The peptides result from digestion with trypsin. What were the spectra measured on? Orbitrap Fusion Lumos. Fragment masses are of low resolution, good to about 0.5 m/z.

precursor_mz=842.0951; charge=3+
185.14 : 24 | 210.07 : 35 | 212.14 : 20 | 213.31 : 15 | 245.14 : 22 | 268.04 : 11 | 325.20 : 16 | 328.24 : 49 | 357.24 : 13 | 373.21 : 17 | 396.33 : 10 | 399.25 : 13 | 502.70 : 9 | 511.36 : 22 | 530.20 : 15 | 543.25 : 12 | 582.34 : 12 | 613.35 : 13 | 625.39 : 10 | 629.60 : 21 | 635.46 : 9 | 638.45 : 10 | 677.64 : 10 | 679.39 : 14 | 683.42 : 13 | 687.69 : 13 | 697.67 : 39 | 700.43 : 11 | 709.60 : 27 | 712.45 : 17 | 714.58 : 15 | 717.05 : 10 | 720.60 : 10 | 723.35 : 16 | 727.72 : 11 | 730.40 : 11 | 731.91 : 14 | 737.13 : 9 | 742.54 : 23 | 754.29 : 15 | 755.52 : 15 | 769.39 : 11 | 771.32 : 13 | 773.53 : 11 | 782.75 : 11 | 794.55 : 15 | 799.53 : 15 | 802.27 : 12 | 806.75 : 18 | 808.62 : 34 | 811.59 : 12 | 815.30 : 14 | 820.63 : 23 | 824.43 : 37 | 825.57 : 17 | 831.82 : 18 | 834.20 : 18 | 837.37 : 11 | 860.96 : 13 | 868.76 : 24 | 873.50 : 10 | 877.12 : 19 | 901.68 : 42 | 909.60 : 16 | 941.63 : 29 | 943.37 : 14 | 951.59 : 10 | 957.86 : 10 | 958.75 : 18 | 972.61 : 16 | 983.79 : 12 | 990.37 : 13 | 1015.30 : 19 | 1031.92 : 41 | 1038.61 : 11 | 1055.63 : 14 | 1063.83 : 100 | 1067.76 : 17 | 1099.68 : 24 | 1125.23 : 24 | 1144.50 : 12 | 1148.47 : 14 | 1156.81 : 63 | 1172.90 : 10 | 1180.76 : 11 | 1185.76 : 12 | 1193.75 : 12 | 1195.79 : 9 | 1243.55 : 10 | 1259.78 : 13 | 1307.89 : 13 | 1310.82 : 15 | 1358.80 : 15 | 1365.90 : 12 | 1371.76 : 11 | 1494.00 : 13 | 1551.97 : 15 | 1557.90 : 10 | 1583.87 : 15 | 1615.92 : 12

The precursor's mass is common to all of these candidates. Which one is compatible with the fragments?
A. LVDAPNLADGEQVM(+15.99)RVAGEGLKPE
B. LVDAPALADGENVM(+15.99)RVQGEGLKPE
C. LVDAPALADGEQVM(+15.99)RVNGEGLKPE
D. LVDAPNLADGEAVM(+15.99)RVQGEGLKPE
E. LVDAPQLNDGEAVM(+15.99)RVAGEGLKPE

D
Matched b and y fragment ions: 17 for A, 14 for B, 11 for C, 20 for D and 12 for E.

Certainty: almost certain
Interpreted peaks: 245.14 y2 +PE, 373.21 y3 +K, 543.25 y5 +GL, 1259.78 y11, 1358.80 y12 +V, 1615.92 y15 +GEA, 808.62 y15++, 901.68 y17++ +AD, 957.86 y18++ +L, 1015.30 y19++ +N, 1063.83 y20++ +P, 709.60 y20+++, 1156.81 y22++ +DA, 328.24 b3 +LVD, 399.25 b4 +A, 723.35 b7 +PNL, 794.55 b8 +A, 909.60 b9 +D, 697.67 b14-H2O++, 185.14 a2